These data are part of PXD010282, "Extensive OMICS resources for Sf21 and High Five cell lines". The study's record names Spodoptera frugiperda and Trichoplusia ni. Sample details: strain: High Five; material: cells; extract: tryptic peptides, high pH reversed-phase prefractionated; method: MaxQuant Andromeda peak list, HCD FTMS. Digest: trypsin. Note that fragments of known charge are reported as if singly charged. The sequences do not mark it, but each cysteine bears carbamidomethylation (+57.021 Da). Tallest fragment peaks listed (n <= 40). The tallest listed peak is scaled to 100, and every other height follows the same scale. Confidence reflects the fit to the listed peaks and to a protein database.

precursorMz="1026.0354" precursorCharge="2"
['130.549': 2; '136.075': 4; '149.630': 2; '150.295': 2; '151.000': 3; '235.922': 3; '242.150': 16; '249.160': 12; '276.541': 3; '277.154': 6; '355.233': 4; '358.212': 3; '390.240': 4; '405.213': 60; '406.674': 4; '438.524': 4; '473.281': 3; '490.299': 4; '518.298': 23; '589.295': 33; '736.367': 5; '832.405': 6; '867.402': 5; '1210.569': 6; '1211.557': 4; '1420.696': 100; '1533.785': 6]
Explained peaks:
y6	589.295
y7	736.367
y8	867.402
y13	1210.569
y15	1420.696
y16	1533.785
b2	277.154
b3	405.213
b4	518.298
a2	249.160
int LQ	242.150
int LQI	355.233
immonium Y	136.075
Putative peptide: YLQIIPLGGASAMFPSSGNK 90%
Calculated mass: 2050.0557 Da | Mass error: +0.2 ppm | Matched intensity: 85% | Bonds covered: 8 of 19 | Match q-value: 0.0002 | Taxon: Trichoplusia ni | Neutral mass: 2050.056 Da | Stretches of unproven order: Y1-L2, P6-L7, G8-A12, P15-K20